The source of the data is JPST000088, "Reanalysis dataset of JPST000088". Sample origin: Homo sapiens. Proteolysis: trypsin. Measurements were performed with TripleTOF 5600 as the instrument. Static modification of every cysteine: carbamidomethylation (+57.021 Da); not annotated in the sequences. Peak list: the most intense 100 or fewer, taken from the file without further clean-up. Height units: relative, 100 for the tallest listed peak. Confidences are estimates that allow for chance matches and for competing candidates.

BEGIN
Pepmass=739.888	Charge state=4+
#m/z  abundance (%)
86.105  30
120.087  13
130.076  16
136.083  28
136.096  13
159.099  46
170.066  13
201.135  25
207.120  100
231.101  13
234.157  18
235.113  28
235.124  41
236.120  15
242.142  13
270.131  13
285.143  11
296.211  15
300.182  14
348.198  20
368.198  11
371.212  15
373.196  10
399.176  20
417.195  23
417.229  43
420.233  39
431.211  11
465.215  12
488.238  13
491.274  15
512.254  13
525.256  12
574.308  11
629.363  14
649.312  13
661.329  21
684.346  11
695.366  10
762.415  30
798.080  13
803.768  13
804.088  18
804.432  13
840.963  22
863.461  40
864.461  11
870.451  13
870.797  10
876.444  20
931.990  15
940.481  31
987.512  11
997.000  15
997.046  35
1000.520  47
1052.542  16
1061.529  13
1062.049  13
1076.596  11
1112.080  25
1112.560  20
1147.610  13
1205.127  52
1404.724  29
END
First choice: AYLSIWTELQAYIKEFHTTGLAWSK
ID confidence: 99%
Calculated mass: 2955.5171 Da
Intensity explained: 36%
Bond coverage: 13 of 24
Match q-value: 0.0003
Measured neutral mass: 2955.523 Da
Peak annotations: b3 = 348.198 | y7-17(2+) = 373.196 | y3 = 420.233 | y10(2+) = 574.308 | y7 = 762.415 | b14(2+) = 840.963 | y8 = 863.461 | y8 isotope = 864.461 | y22(3+) = 870.451 | y15(2+) = 876.444 | y16-17(2+) = 931.990 | y16(2+) = 940.481 | y17(2+) = 997.046 | y9 = 1000.520 | y18-18(2+) = 1052.542 | y19(2+) = 1112.080 | y10 = 1147.610 | y20(2+) = 1205.127 | y12 = 1404.724